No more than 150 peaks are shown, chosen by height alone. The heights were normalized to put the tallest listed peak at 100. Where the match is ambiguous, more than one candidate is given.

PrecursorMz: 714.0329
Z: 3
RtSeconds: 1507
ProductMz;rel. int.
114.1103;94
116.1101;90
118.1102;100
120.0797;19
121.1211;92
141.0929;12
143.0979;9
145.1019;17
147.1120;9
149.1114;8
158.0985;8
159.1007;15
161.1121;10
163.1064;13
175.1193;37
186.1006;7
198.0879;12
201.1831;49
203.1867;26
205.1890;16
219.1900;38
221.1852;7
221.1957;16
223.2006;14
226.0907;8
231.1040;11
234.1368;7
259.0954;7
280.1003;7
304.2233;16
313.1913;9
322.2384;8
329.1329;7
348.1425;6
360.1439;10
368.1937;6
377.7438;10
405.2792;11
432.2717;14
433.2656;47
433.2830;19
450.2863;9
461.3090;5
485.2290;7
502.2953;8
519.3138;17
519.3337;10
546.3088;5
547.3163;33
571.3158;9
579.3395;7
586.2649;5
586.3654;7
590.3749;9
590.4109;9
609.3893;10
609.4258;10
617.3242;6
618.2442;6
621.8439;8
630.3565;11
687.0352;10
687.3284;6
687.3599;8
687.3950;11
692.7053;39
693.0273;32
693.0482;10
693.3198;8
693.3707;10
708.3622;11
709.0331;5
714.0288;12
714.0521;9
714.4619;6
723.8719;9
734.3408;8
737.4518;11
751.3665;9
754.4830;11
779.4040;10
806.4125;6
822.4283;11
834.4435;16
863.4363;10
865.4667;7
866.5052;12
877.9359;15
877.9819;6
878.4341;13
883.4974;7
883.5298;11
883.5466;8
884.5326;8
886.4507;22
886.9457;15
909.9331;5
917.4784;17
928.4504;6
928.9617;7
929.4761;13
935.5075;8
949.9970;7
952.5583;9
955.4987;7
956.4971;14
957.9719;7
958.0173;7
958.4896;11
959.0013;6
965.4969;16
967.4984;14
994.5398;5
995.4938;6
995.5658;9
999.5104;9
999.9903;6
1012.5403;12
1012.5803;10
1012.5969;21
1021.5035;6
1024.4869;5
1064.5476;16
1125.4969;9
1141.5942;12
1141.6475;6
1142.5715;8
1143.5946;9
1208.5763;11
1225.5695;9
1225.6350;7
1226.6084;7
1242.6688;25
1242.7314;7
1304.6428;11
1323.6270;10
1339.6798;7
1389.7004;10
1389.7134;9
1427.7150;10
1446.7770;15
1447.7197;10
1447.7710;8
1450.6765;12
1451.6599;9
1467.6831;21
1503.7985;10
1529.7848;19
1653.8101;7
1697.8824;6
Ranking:
  (itraq8)-QNM(ox)GFTEEEFK(itraq8)R	99%
Theoretical neutral mass: 2139.0880 Da
Mass error: -5.2 ppm
Share of listed intensity explained: 39%
Bond coverage: 10 of 11
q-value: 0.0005
Species: Felis catus
Neutral mass: 2139.077 Da
Order taken from the database: F10-K11
Marked peaks:
ion	m/z
y1	175.1193
y3	754.4830
y3^2	377.7438
y4	883.5298
y5	1012.5803
y6	1141.5942
y6^2	571.3158
y7	1242.6688
y7^2	621.8439
y8	1389.7134
y9	1446.7770
y9^2	723.8719
b1	433.2656
b2	547.3163
b4	751.3665
y3-17	737.4518
y4-17	866.5052
y5-17	995.5658
y7-17	1225.6350
y10-64	1529.7848
b4-17	734.3408
b5-64	834.4435
a1	405.2792
a2	519.3138
p-64^3	692.7053
p-17^3	708.3622
tag reporter	114.1103
tag reporter	116.1101
tag reporter	118.1102
tag reporter	121.1211
y4 isotope	884.5326
y9 isotope	1447.7710

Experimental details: The sample analysed here came from Felis catus. Recorded for this sample: time: 7 days post-infection. Digestion enzyme: trypsin. Analysis was carried out on TripleTOF 5600.